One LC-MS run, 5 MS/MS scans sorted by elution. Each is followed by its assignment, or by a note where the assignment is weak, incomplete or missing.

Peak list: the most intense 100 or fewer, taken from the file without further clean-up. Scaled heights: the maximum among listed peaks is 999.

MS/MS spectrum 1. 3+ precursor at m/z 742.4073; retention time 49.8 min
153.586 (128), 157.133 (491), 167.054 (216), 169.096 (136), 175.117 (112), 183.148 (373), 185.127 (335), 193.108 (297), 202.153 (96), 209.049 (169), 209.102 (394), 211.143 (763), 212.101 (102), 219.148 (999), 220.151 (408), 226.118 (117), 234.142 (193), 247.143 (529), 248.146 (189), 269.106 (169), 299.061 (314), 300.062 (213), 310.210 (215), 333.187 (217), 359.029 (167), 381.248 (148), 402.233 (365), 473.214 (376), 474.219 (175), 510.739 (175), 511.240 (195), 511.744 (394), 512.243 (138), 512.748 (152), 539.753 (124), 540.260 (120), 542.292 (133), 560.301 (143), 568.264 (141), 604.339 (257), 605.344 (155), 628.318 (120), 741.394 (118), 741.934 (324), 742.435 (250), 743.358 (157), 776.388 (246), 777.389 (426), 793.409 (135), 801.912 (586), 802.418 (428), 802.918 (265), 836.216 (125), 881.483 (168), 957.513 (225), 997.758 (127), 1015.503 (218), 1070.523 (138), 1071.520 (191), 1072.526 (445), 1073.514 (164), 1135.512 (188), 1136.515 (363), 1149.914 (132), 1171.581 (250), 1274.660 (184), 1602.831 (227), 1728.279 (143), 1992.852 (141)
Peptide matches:
1. AIQPLVPSSDHVVHLAGTPASK picked at isotope +1 (0.90)
Monoisotopic mass: 2223.2012 Da; Share of listed intensity explained: 23%; Bonds covered: 6 of 21; Measured neutral mass: 2224.200 Da (M+1 peak)
What each peak is:
y2	234.142
y4	402.233
y6	560.301
y9	881.483
y16	1602.831
y16++	801.912
b2	185.127
y4-NH3++	193.108
y6-H2O	542.292
a2	157.133
int PLV	310.210
y16++ iso1	802.418
y16++ iso2	802.918

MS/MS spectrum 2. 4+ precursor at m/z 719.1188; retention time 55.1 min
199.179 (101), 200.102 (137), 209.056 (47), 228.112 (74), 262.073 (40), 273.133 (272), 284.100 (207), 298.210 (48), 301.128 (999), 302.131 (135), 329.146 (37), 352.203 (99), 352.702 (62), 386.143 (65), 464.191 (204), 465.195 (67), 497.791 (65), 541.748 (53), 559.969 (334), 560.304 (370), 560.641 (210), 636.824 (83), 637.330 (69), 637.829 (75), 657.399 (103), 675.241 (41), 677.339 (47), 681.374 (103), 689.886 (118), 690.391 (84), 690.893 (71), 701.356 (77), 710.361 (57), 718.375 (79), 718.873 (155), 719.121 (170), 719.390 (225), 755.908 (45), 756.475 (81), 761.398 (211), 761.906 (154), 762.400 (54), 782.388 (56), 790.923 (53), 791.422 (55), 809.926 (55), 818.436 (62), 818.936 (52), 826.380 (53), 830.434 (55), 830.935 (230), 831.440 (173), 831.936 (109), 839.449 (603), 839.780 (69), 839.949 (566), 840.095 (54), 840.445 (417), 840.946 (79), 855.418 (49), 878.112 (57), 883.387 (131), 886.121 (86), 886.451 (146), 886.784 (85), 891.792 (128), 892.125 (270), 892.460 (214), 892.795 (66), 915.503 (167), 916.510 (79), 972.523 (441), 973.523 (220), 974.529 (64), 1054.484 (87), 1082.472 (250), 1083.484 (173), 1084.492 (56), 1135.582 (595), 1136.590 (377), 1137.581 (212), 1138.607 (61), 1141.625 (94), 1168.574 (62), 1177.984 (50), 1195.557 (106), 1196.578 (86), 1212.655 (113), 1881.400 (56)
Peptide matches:
1. AQGGERPEQEIPAMPVRPPEFGRPAR picked at isotope +1 (0.60)
Measured neutral mass: 2872.446 Da (M+1 peak)
What each peak is:
y6++	352.203
y12++	689.886
y14++	790.923
y15++	839.449
y15+++	559.969
y24+++	891.792
b2	200.102
b10	1082.472
b10++	541.748
b11	1195.557
y12-NH3++	681.374
y15-NH3++	830.935
a10	1054.484
y6++ iso1	352.702
y15+++ iso1	560.304
y15+++ iso2	560.641
y12++ iso1	690.391
y12++ iso2	690.893
y14++ iso1	791.422
y15-NH3++ iso1	831.440
y15-NH3++ iso2	831.936
y15++ iso1	839.949
y15++ iso2	840.445
y15++ iso3	840.946
y24+++ iso1	892.125
y24+++ iso2	892.460
y24+++ iso3	892.795
b10 iso1	1083.484
b10 iso2	1084.492

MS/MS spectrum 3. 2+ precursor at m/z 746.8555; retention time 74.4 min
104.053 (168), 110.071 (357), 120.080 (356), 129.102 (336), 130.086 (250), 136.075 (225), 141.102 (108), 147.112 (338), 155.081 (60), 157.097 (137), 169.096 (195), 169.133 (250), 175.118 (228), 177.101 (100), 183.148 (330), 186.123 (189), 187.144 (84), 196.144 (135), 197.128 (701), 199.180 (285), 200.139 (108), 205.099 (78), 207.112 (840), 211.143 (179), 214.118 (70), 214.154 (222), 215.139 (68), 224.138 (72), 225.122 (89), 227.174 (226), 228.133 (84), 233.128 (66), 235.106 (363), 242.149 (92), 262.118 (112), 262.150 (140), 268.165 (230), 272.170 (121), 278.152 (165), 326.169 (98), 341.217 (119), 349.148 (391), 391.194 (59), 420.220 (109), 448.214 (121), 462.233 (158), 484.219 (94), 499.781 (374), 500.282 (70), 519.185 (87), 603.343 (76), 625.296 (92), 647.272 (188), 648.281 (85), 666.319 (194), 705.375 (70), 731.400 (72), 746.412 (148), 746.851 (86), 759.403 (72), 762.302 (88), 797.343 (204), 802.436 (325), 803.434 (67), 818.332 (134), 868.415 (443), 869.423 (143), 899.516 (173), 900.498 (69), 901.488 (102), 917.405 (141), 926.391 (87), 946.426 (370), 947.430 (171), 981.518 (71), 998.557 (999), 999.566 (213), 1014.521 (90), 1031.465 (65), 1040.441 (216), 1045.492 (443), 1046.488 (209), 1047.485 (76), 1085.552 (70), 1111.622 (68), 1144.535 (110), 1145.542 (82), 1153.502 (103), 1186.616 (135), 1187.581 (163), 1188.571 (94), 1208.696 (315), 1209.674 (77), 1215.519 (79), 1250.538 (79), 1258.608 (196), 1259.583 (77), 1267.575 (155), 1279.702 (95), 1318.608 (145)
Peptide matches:
1. SFNVVALDYPSMK + a sodium ion in place of a proton (+21.982 Da) (site open) (0.90)
Measured neutral mass: 1491.696 Da
What each peak is:
y1	147.112
y2	278.152
y4	462.233
y5	625.296
y6	762.302
y8	946.426
y9	1045.492
y11	1258.608
b2	235.106
b3	349.148
b4	448.214
b7	731.400
b8	868.415
b9	1031.465
y1-H2O	129.102
y1-NH3	130.086
a2	207.112
a4	420.220
prec++	746.851
imm M	104.053
imm F	120.080
imm Y	136.075
b8 iso1	869.423
y8 iso1	947.430
y9 iso1	1046.488
y9 iso2	1047.485

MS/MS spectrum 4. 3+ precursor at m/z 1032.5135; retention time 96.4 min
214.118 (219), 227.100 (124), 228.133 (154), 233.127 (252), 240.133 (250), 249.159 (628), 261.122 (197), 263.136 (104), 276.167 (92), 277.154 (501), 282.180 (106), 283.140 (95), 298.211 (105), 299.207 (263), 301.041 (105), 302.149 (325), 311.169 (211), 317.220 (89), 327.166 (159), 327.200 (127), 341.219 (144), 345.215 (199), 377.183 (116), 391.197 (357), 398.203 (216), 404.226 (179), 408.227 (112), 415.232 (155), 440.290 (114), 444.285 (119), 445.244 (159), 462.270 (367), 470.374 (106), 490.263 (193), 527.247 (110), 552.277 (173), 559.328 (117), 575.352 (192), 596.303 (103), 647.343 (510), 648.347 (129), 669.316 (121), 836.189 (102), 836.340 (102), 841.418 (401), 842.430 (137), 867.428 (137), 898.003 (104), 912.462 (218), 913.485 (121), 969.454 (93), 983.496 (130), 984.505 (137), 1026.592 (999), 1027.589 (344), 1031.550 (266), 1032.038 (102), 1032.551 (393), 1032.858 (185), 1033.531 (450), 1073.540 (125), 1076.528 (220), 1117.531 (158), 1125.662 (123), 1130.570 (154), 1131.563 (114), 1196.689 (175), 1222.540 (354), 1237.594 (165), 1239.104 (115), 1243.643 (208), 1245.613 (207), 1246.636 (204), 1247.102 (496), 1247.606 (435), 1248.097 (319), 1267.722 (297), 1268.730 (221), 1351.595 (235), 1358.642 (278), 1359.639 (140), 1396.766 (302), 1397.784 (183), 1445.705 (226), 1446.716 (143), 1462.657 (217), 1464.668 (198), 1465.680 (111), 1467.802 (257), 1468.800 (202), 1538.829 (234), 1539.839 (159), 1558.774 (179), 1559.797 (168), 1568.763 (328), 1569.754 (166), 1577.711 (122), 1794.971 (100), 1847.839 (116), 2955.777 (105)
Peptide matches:
1. IYVGGLPYSTTEQQLSDLFAAH[+57.0215]GSVASAR (0.40)
Measured neutral mass: 3094.519 Da
What each peak is:
y4	404.226
y7	647.343
y8	841.418
y9	912.462
y10	983.496
y11	1130.570
y12	1243.643
y14	1445.705
y15	1558.774
y20++	1073.540
y23++	1247.102
b2	277.154
b5	490.263
b4-H2O	415.232
a2	249.159
a5	462.270
int VGG	214.118
int GGL	228.133
int VGGL	327.200
int YVGG	377.183
y7 iso1	648.347
y10 iso1	984.505
y11 iso1	1131.563
y23++ iso1	1247.606
y23++ iso2	1248.097
y14 iso1	1446.716

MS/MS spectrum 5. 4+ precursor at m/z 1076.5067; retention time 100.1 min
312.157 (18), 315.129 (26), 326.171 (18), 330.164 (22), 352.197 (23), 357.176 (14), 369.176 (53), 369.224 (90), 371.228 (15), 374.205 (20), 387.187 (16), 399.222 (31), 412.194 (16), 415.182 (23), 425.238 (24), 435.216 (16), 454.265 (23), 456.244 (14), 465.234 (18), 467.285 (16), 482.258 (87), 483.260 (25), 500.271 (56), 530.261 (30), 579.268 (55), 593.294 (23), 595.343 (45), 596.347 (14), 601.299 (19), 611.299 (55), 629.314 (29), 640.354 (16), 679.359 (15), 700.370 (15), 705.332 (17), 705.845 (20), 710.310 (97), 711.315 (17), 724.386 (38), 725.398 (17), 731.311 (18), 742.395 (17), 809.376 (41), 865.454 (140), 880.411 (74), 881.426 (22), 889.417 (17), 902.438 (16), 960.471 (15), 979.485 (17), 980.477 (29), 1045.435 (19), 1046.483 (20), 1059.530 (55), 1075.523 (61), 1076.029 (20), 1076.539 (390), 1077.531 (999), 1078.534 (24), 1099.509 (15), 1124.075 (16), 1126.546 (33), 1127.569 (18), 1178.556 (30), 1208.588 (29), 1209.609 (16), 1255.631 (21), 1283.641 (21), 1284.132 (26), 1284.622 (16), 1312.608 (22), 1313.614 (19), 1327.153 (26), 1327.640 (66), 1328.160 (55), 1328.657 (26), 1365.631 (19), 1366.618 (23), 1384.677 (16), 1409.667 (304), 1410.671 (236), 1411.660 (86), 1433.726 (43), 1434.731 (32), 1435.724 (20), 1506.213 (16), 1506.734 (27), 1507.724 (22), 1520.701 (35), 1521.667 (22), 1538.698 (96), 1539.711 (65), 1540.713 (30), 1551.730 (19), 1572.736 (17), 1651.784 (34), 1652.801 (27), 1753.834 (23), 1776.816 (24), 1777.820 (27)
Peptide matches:
1. MQADDAVAQDLMGSTLSGMMTQVVEEKPKPSGTTQAYLDR picked at isotope +3 (0.55)
Measured neutral mass: 4301.998 Da (M+3 peak)
What each peak is:
y11	1208.588
y13	1433.726
y20++	1124.075
y23++	1283.641
y24++	1327.153
b7	731.311
b10	1045.435
y23++ iso1	1284.132
y23++ iso2	1284.622
y13 iso1	1434.731
y13 iso2	1435.724

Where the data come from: Taxonomy: Nitrospira moscoviensis. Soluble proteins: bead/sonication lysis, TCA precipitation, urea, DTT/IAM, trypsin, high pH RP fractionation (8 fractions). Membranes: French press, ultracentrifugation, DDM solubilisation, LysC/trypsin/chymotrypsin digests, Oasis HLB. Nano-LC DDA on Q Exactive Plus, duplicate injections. enzyme=trypsin.